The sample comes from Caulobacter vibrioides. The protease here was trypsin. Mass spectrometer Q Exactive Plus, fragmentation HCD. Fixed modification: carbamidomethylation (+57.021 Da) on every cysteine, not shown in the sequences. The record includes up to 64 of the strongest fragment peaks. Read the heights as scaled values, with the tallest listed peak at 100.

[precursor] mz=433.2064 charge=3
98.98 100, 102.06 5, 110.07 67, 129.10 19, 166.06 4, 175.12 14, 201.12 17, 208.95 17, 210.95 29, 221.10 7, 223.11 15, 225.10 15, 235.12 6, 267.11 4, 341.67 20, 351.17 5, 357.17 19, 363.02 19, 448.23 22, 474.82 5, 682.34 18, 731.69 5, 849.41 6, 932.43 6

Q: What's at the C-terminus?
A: Arginine (R).

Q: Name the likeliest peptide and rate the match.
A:
* VEHSYPHSWR | very strong, 99%

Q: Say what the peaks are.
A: 175.12 = y1; 448.23 = y3; 682.34 = y5; 341.67 = y5^2+; 357.17 = b6^2+; 201.12 = a2; 225.10 = int(HS); 235.12 = int(PH); 267.11 = int(EH); 102.06 = immonium E; 110.07 = immonium H

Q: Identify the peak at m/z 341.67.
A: Peak m/z 341.67 -> y5^2+: the last 5 residues (PHSWR), charge 2+.

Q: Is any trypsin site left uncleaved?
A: None.

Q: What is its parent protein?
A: Isoleucine--tRNA ligase (ileS, Q9AAA5), residues 433 to 442.

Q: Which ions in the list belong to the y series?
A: y1, y3 and y5.